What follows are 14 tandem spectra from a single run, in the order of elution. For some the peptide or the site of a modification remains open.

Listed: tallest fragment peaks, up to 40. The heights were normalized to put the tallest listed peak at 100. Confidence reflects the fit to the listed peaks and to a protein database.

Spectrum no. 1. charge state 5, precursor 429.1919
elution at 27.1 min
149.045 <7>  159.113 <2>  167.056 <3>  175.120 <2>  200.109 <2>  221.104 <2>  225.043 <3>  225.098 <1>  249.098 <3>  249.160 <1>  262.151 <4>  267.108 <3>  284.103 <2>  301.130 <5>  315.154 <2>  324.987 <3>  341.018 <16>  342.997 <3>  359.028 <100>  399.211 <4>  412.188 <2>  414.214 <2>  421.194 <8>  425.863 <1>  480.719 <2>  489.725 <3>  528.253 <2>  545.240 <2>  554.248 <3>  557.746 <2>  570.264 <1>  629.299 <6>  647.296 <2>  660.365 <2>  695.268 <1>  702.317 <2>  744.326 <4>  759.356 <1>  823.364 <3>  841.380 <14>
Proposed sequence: LYHSSNM(+15.99)SVEHPDTEHSR, secure, 99%
Observed mass: 2140.923 Da
Residues the ladder does not order: L1-H3, S4-N6, S8-V9
Peak assignments: y7 (841.380); y7^2 (421.194); y5 (629.299); y3 (399.211); y6 (744.326); y2 (262.151); y8^2 (489.725); y7-H2O (823.364); y9^2 (554.248); y11^2 (647.296); y1 (175.120); y7-H2O^2 (412.188); b3 (414.214); y4 (528.253); b6 (702.317); y9-H2O^2 (545.240); y5^2 (315.154); y3^2 (200.109); y8-H2O^2 (480.719); b5-H2O (570.264); a2 (249.160)

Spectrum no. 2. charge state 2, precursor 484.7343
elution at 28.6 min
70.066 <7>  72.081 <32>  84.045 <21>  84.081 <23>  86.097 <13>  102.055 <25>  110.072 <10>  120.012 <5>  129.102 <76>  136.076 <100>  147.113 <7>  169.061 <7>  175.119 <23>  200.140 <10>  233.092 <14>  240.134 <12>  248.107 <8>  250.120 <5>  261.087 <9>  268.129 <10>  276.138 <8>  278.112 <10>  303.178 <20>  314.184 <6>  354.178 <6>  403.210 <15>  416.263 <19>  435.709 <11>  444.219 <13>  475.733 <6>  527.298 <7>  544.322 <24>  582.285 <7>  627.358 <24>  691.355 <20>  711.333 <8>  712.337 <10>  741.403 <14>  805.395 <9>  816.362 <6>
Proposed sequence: YNM(+15.99)QLQR, secure, 99%
Observed mass: 967.454 Da
Residues the ladder does not order: none
Peak assignments: Y immonium (136.076); y4 (544.322); y5-CH4SO (627.358); y1 (175.119); Q-NH3 immonium (84.045); y2 (303.178); y5 (691.355); y3 (416.263); y6^2 (403.210); y6-CH4SO (741.403); L/I immonium (86.097); b2 (278.112); y6 (805.395); b2-NH3 (261.087); y4-NH3 (527.298); parent-H2O^2 (475.733); a2 (250.120)

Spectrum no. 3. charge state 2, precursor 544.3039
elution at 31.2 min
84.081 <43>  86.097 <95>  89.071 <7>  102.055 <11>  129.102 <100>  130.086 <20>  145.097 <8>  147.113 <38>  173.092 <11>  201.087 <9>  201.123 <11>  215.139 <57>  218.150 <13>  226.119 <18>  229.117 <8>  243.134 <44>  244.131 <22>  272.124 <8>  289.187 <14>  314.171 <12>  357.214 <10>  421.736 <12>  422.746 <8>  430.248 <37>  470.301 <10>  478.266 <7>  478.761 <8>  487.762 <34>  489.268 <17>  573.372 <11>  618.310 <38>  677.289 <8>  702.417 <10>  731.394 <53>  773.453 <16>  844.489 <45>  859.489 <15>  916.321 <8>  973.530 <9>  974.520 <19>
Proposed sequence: IDKLEAEAAK, secure, 99%
Observed mass: 1086.593 Da
Residues the ladder does not order: A6-E7
Peak assignments: y1-H2O (129.102); L/I immonium (86.097); y7 (731.394); K-NH3 immonium (84.081); y6 (618.310); y1 (147.113); y8^2 (430.248); y9^2 (487.762); DK internal (244.131); y1-NH3 (130.086); y9 (974.520); y5 (489.268); y8 (859.489); y3 (289.187); y2 (218.150); y8-NH3^2 (421.736); EA-CO internal (173.092); E immonium (102.055); a2 (201.123); b4 (470.301); b3 (357.214); EA internal (201.087); AEA internal (272.124); y9-H2O^2 (478.761); b2 (229.117)
Probable co-eluting peptide: LEAAEANLKK, charge 2, m/z 543.81; its peaks: b2 (243.134); b3 (314.171); y5 (573.372); y6 (702.417); y7 (773.453); y8 (844.489); y9 (973.530)

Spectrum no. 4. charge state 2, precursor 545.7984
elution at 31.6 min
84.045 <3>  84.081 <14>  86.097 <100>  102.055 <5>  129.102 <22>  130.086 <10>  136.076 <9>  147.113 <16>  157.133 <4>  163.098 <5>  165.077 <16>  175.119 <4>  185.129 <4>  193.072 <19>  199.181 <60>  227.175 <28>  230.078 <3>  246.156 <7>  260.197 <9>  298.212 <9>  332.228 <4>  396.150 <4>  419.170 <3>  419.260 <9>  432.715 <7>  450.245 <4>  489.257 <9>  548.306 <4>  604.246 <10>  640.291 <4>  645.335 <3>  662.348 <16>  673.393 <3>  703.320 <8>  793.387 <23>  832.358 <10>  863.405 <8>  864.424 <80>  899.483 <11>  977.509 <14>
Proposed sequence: ILAMNESGKK, secure, 99%
Observed mass: 1089.582 Da
Residues the ladder does not order: G8-K9
Peak assignments: L/I immonium (86.097); y8 (864.424); a2 (199.181); b2 (227.175); y7 (793.387); y1-H2O (129.102); y1 (147.113); y6 (662.348); K-NH3 immonium (84.081); y9 (977.509); y1-NH3 (130.086); y9^2 (489.257); y4 (419.260); b3 (298.212); y8^2 (432.715); E immonium (102.055); LA internal (185.129); y3 (332.228); y5 (548.306); LA-CO internal (157.133); E-H2O immonium (84.045)

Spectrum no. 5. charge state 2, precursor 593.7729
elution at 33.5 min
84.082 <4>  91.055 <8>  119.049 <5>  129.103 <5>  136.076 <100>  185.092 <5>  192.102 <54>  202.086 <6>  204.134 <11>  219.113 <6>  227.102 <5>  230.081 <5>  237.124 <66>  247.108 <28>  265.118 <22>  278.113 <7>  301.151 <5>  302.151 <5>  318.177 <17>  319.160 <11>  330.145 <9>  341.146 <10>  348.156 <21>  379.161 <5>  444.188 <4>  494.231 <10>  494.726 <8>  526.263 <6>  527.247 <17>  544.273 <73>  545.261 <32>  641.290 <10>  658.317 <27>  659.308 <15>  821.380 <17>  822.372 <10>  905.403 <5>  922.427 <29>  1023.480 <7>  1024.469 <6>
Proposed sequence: YTTYNPENGK, secure, 99%
Observed mass: 1185.531 Da
Residues the ladder does not order: P6-E7, G9-K10
Peak assignments: Y immonium (136.076); y5 (544.273); a2 (237.124); y8 (922.427); b2-H2O (247.108); y6 (658.317); b2 (265.118); b3-H2O (348.156); y3 (318.177); y7 (821.380); y5-NH3 (527.247); y2 (204.134); y6-NH3 (641.290); NPE internal (341.146); y9 (1023.480); YN internal (278.113); y5-H2O (526.263); TYN internal (379.161); y1-H2O (129.103); y8-NH3 (905.403); y3-NH3 (301.151); PE internal (227.102); K-NH3 immonium (84.082)

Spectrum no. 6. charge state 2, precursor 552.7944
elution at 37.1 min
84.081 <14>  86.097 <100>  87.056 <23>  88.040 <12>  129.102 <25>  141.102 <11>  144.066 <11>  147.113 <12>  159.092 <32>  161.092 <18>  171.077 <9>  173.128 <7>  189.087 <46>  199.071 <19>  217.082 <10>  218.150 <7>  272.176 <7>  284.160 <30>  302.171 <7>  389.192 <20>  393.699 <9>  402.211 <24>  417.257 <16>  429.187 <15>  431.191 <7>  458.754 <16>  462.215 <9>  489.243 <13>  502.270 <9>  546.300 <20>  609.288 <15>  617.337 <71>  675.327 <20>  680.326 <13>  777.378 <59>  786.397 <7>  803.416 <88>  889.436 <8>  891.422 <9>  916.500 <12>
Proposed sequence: TSIWAENRK, secure, 99%
Observed mass: 1103.574 Da
Residues the ladder does not order: N7-R8
Peak assignments: L/I immonium (86.097); y6 (803.416); y5 (617.337); b2 (189.087); W immonium (159.092); b3-H2O (284.160); y1-H2O (129.102); y6^2 (402.211); N immonium (87.056); y4 (546.300); a2 (161.092); y3 (417.257); y7^2 (458.754); K-NH3 immonium (84.081); y1 (147.113); y7 (916.500); y8^2 (502.270); b2-H2O (171.077); y6-NH3^2 (393.699); y6-NH3 (786.397); b3 (302.171)

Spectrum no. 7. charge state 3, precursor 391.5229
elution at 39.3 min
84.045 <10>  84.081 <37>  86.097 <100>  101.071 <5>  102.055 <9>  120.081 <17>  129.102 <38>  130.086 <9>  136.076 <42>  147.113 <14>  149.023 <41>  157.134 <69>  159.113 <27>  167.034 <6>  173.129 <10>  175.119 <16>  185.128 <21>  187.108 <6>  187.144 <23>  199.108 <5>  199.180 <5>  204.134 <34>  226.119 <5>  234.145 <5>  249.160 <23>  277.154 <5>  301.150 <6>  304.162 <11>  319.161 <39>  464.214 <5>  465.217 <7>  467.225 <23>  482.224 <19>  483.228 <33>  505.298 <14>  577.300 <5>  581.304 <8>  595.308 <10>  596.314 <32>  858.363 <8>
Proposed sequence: SVKDFEYER, secure, 99%
Observed mass: 1171.547 Da
Residues the ladder does not order: S1-V2, D4-F5
Peak assignments: Y immonium (136.076); K-NH3 immonium (84.081); a2 (159.113); y3 (467.225); F immonium (120.081); y1 (175.119); y2 (304.162); E-H2O immonium (84.045); E immonium (102.055); y6 (858.363); b2 (187.108); b5 (577.300)

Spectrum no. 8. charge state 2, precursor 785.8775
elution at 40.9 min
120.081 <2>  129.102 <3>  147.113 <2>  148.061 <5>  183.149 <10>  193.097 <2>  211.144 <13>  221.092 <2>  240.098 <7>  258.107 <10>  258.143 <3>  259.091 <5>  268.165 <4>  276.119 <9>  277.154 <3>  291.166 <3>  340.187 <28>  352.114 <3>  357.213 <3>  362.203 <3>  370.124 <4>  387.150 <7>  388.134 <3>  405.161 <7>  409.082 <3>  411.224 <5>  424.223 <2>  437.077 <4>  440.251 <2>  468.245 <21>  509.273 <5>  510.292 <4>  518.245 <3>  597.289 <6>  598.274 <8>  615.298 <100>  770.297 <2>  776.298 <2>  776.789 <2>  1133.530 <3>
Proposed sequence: HFDNIAATPEAQEK, uncertain, 60%
Observed mass: 1569.740 Da
Peak assignments: y2-H2O (258.143); y1-H2O (129.102); y1 (147.113); F immonium (120.081)

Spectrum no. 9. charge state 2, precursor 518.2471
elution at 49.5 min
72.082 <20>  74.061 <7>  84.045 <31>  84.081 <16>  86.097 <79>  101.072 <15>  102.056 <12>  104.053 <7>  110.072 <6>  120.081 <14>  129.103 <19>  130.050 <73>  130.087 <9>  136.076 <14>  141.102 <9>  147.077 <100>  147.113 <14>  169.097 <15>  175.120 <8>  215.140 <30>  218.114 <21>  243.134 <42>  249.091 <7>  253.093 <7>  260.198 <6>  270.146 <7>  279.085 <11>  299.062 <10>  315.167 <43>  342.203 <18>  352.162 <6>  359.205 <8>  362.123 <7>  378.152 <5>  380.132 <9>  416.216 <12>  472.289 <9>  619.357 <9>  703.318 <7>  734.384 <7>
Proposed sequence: IEVMM(+15.99)TPAQ, uncertain, 60%; or IEVM(+15.99)MTPAQ, uncertain, 40%
Observed mass: 1034.480 Da
Peak assignments under the best match: y1 (147.077); L/I immonium (86.097); y1-NH3 (130.050); y3 (315.167); b2 (243.134); E-H2O immonium (84.045); a2 (215.140); y2 (218.114); V immonium (72.082); b3 (342.203); PA internal (169.097); Q immonium (101.072); E immonium (102.056); y4 (416.216); MM(+15.99) internal (279.085); PA-CO internal (141.102); MM(+15.99)T internal (380.132); b6-H2O (703.318); M(+15.99)T internal (249.091); T immonium (74.061); TPA internal (270.146); MM(+15.99)T-H2O internal (362.123); M immonium (104.053); VMM(+15.99) internal (378.152)

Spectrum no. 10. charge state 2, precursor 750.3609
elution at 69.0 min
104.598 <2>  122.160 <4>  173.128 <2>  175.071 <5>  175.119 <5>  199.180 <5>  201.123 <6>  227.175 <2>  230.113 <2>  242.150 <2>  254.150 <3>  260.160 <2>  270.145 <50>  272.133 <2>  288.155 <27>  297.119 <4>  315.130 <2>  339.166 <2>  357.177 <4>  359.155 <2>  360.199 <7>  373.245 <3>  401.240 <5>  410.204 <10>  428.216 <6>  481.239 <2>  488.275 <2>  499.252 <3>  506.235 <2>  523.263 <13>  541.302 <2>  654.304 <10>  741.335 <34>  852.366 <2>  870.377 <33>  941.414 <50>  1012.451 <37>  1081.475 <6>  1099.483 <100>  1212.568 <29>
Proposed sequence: SSIISAAESMYANR, secure, 99%
Observed mass: 1498.707 Da
Residues the ladder does not order: A12-N13
Peak assignments: y10 (1099.483); y8 (941.414); b3-H2O (270.145); y9 (1012.451); y6 (741.335); y7 (870.377); y11 (1212.568); b3 (288.155); y4 (523.263); y5 (654.304); y3 (360.199); SI internal (201.123); y10-H2O (1081.475); y1 (175.119); II-CO internal (199.180); b2 (175.071); b4 (401.240); a4 (373.245); y7-H2O (852.366); SI-CO internal (173.128); y2-NH3 (272.133); y4-NH3 (506.235); b5 (488.275); a3 (260.160); b6-H2O (541.302); II internal (227.175); SAA internal (230.113); SAAE internal (359.155)

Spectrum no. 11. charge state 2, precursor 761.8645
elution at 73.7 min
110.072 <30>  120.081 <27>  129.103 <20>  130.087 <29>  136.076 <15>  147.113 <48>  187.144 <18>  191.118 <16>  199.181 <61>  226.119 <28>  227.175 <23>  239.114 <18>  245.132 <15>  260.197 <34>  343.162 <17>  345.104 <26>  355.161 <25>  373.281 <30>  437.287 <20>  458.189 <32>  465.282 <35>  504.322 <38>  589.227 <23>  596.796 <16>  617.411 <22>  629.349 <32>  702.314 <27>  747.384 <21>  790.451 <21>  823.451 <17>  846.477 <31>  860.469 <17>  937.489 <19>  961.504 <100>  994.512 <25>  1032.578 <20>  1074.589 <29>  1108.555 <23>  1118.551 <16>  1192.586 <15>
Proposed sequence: AFGEEELMQAIER, probable, 90%
Observed mass: 1521.714 Da
Residues the ladder does not order: A1-E4, M8-R13
Peak assignments: F immonium (120.081); y6 (747.384); y7 (860.469); a2 (191.118); y9 (1118.551)
Probable co-eluting peptide: IITHPNFNGNTLDNDIMLIK, charge 3, m/z 761.73; its peaks: y1 (147.113); b2 (227.175); y2 (260.197); y3 (373.281); b4 (465.282); y4 (504.322); b7 (823.451); y7 (846.477); b8 (937.489); y8 (961.504); b9 (994.512); y9 (1074.589); b10 (1108.555)

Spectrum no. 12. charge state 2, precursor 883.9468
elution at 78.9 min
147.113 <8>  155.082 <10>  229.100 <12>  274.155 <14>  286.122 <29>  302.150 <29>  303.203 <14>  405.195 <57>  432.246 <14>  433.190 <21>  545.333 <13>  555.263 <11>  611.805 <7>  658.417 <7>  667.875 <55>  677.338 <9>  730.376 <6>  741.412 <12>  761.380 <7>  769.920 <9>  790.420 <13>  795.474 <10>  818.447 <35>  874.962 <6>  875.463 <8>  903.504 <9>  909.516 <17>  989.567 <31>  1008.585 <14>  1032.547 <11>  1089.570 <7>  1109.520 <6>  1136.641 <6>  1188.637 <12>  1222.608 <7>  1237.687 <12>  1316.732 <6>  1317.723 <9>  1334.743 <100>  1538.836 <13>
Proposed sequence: EYEQDIPEIYNILK, uncertain, 60%
Observed mass: 1765.879 Da
Peak assignments: y8 (989.567); y1 (147.113)

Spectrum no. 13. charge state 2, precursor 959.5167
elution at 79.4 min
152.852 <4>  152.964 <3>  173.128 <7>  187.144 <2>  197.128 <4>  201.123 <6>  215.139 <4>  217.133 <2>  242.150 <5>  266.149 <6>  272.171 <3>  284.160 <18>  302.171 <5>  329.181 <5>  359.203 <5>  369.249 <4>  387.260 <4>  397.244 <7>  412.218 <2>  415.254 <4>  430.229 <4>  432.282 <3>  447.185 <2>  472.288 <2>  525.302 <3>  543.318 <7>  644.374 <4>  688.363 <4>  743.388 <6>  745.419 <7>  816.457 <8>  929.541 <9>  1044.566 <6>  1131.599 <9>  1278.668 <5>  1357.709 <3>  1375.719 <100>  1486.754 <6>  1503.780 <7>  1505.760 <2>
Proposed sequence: LTSLQPFSDLATTALSPR, secure, 99%
Observed mass: 1917.019 Da
Residues the ladder does not order: L1-T2, P17-R18
Peak assignments: b13 (1375.719); b3-H2O (284.160); y11 (1131.599); y9 (929.541); y8 (816.457); y14 (1503.780); SL-CO internal (173.128); b4-H2O (397.244); b5 (543.318); y7 (745.419); y14-H2O^2 (743.388); y14-NH3 (1486.754); SL internal (201.123); y10 (1044.566); y12 (1278.668); b3 (302.171); SLQ internal (329.181); y3 (359.203); LQ internal (242.150); TSLQ internal (430.229); y13^2 (688.363); a4 (387.260); b2 (215.139); b4 (415.254); b2-H2O (197.128); y6 (644.374); y2 (272.171); b5-H2O (525.302); b13-H2O (1357.709); a2 (187.144); PFSD internal (447.185); y4 (472.288)

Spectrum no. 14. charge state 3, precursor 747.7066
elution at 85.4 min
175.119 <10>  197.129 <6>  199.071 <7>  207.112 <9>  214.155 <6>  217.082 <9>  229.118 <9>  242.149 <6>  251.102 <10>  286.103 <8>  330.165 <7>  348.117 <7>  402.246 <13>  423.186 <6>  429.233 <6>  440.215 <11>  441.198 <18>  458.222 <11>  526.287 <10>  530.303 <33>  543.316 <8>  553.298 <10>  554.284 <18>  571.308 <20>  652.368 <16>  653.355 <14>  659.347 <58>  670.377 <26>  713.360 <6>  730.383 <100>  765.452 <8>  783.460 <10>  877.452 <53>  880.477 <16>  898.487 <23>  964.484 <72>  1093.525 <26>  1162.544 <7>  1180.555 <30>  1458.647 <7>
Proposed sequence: QLTDIVLDYSESFAEQNLR, secure, 99%
Observed mass: 2240.098 Da
Residues the ladder does not order: Q1-L2, T3-D4, N17-L18
Peak assignments: y6 (730.383); y8 (964.484); y5 (659.347); y7 (877.452); y4 (530.303); y10 (1180.555); b6 (670.377); y9 (1093.525); b8 (898.487); b5 (571.308); b4-NH3 (441.198); b5-NH3 (554.284); b6-H2O (652.368); b8-H2O (880.477); b6-NH3 (653.355); y3 (402.246); b4 (458.222); b4-H2O (440.215); y1 (175.119); b5-H2O (553.298); b7 (783.460); YS internal (251.102); TD internal (217.082); DI internal (229.118); a5 (543.316); b7-H2O (765.452); y12 (1458.647); y10-H2O (1162.544); LTD internal (330.165); TD-H2O internal (199.071); y6-NH3 (713.360); b2 (242.149); a2 (214.155); TDIV internal (429.233)

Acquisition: Sample species: Segatella baroniae B14. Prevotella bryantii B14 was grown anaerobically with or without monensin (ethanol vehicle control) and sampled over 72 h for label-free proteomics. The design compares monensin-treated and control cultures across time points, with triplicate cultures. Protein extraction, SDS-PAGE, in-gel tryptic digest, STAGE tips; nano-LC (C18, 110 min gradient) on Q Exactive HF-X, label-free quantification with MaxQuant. Recorded for this sample: strain: B14; material: cells; medium: M2-B. Protease for the digest: trypsin. The method of fragmentation was HCD.